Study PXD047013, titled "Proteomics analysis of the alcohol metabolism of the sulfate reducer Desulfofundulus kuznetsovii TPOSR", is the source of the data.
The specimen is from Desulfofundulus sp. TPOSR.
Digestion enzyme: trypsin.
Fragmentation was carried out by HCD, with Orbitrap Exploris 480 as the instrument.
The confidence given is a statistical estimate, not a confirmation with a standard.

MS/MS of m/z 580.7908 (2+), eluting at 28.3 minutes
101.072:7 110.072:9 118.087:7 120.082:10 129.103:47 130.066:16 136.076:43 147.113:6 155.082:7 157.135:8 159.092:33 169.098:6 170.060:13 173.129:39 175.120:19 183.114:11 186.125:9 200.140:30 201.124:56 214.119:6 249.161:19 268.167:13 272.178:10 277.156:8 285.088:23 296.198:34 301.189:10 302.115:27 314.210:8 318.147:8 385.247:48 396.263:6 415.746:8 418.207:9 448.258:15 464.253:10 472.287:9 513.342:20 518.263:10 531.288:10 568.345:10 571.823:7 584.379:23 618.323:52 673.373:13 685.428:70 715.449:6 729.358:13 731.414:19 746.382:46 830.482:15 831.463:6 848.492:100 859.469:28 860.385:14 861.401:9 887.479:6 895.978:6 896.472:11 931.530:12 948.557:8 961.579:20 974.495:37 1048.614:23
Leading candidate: WDIQSIQDR, probability 99%
Modifications: none
Precursor mass error: +4.2 ppm
Intensity explained: 23%
Backbone bonds with an ion: 7 of 8
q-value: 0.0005
Protein: DUF262 domain-containing protein (SAMN02745219_00395, A0A1M6BD35)
Precursor neutral mass: 1159.567 Da
Order not shown by the fragments: Q7-D8
Peaks accounted for: 618.32 y5 | 746.38 y6 | 974.50 y8 | 159.09 immonium W | 859.47 y7 | 302.12 b2 | 175.12 y1 | 729.36 y6-NH3 | 531.29 y4 | 418.21 y3 | 101.07 immonium Q